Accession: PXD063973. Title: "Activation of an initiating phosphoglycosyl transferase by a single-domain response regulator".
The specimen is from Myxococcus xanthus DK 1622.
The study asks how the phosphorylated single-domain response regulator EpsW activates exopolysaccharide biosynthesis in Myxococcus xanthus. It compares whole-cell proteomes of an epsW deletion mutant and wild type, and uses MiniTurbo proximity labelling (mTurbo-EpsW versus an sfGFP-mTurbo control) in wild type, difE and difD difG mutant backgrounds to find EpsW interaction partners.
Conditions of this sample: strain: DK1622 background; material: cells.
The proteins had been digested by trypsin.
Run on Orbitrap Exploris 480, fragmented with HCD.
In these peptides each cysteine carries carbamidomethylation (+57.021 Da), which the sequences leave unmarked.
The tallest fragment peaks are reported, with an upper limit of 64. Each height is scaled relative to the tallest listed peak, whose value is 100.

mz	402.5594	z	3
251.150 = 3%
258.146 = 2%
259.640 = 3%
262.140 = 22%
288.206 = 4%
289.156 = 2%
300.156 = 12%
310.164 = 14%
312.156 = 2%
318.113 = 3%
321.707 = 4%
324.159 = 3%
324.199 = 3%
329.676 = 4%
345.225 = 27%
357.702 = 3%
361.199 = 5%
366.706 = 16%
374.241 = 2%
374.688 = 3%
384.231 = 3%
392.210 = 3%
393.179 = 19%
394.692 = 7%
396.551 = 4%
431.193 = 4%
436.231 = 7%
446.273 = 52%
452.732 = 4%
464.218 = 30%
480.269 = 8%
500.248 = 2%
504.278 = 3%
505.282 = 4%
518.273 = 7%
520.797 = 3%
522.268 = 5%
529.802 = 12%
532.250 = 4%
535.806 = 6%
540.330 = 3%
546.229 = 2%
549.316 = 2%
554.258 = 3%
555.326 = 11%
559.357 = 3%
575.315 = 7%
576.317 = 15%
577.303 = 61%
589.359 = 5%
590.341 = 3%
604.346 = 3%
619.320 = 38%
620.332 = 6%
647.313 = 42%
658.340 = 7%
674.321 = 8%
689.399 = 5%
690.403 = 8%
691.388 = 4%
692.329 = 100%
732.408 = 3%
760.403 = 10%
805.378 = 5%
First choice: FVRDEITIGR
Certainty: high, 99%
Next best: none close
Calculated monoisotopic mass: 1204.6564 Da
Precursor error: -0.0 ppm
Matched intensity: 31%
Bonds covered: 6 of 9
Species: Myxococcus xanthus
Termini: one end was not made by the enzyme
Annotated peaks:
251.150 = 3% "?"
258.146 = 2% "?"
259.640 = 3% "b4(2+)"
262.140 = 22% "?"
288.206 = 4% "?"
289.156 = 2% "?"
300.156 = 12% "?"
310.164 = 14% "?"
312.156 = 2% "?"
318.113 = 3% "?"
321.707 = 4% "?"
324.159 = 3% "b5(2+)"
324.199 = 3% "?"
329.676 = 4% "?"
345.225 = 27% "y3"
357.702 = 3% "?"
361.199 = 5% "?"
366.706 = 16% "?"
374.241 = 2% "?"
374.688 = 3% "?"
384.231 = 3% "?"
392.210 = 3% "?"
393.179 = 19% "?"
394.692 = 7% "?"
396.551 = 4% "?"
431.193 = 4% "?"
436.231 = 7% "?"
446.273 = 52% "y4"
452.732 = 4% "?"
464.218 = 30% "?"
480.269 = 8% "y8(2+)"
500.248 = 2% "VRDE internal"
504.278 = 3% "?"
505.282 = 4% "?"
518.273 = 7% "b4"
520.797 = 3% "y9-18(2+)"
522.268 = 5% "?"
529.802 = 12% "y9(2+)"
532.250 = 4% "?"
535.806 = 6% "?"
540.330 = 3% "?"
546.229 = 2% "?"
549.316 = 2% "?"
554.258 = 3% "?"
555.326 = 11% "?"
559.357 = 3% "y5"
575.315 = 7% "?"
576.317 = 15% "?"
577.303 = 61% "?"
589.359 = 5% "?"
590.341 = 3% "?"
604.346 = 3% "?"
619.320 = 38% "a5"
620.332 = 6% "?"
647.313 = 42% "b5"
658.340 = 7% "?"
674.321 = 8% "?"
689.399 = 5% "?"
690.403 = 8% "?"
691.388 = 4% "?"
692.329 = 100% "?"
732.408 = 3% "a6"
760.403 = 10% "b6"
805.378 = 5% "?"